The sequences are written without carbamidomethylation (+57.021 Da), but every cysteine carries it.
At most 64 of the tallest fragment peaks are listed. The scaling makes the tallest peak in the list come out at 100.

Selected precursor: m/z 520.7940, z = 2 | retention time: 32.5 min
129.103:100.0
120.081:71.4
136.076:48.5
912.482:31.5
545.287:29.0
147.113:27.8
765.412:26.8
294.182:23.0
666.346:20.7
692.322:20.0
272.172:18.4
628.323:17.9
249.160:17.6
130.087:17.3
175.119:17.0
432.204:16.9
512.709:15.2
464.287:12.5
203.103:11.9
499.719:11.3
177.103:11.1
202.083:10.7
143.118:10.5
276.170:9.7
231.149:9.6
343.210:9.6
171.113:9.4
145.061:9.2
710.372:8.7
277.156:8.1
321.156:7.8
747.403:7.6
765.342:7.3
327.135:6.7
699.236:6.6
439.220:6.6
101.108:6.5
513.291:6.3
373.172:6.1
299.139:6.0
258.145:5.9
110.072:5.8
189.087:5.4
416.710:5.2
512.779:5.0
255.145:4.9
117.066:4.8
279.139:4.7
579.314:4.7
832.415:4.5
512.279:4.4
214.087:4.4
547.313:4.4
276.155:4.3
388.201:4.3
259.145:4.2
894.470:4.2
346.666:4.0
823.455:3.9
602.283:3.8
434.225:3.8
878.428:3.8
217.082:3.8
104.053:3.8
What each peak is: 147.11: y(1) +K; 294.18: y(2) +F; 464.29: y(4) +GL; 579.31: y(5) +D; 666.35: y(6) +S; 765.41: y(7) +V; 912.48: y(8) +F; 276.17: b(2) +KF; 747.40: b(7); 894.47: b(8) +F; 129.10: y(1)-H2O; 130.09: y(1)-NH3; 277.16: y(2)-NH3; 259.15: b(2)-NH3; 101.11: a(1); 512.28: p-NH3++; 373.17: internal SDGL; 120.08: immonium F; 512.78: p-NH3++ M+1
Proposed peptides:
  KFVSDGLFK	firm, 99%
PTMs: none
Molecular formula: C50H77N11O13
Monoisotopic mass: 1039.5702 Da
Error: +3.1 ppm
Intensity explained: 47%
Bond coverage: 7 of 8
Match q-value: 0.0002
Source protein: 40S ribosomal protein S3 (LOC116301252, A0A6P8IHX1)
Residues: 10-18
Precursor neutral mass: 1039.573 Da
Order taken from the database: G6-L7

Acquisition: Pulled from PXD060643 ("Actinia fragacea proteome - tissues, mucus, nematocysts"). The material is from Actinia fragacea. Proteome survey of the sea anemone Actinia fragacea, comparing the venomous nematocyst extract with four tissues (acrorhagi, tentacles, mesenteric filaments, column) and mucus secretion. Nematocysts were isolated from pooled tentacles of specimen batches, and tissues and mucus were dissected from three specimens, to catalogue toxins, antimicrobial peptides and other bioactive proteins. Protein cleavage by trypsin. The peptide ions were fragmented by HCD; the mass spectrometer was Q Exactive HF.